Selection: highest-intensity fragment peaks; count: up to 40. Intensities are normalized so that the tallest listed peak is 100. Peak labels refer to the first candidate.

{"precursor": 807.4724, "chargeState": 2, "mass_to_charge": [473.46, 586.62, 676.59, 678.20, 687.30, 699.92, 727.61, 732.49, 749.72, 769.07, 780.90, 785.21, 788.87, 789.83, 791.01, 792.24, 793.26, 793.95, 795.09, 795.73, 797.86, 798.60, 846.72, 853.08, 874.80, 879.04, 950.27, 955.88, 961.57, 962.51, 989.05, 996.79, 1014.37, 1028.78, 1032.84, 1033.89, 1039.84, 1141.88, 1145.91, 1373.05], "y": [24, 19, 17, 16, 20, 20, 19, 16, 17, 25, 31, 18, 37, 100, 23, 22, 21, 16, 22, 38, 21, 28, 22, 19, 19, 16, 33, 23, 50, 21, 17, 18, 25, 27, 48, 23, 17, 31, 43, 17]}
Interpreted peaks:
| m/z | ion |
|---|---|
| 473.46 | y4 |
| 586.62 | y5 |
| 846.72 | y7 |
| 961.57 | y8 |
| 1032.84 | y9 |
| 1145.91 | y10 |
| 1373.05 | y12 |
| 687.30 | y12++ |
| 1028.78 | b9 |
| 1141.88 | b10 |
| 678.20 | y12-H2O++ |
| 798.60 | parent-H2O++ |
| 962.51 | y8 13C |
| 1033.89 | y9 13C |
Best candidate: LQQVLADFLLNAIR
Estimated probability: 0.99
Modified residues: none
Calculated mass: 1612.9301 Da
Precursor neutral mass: 1612.930 Da
Residues whose order the peaks leave open: L1-Q2, Q3-V4, F8-L9, N11-R14

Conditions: The sample was obtained from Selaginella moellendorffii. Sample details: run type: fraction series; material: green tissue; extract: native protein extract, size exclusion chromatography; fraction: SEC fraction 04. The protease used was trypsin. Measured on Orbitrap Fusion Lumos. MS2 resolution: low (0.5 m/z tolerance).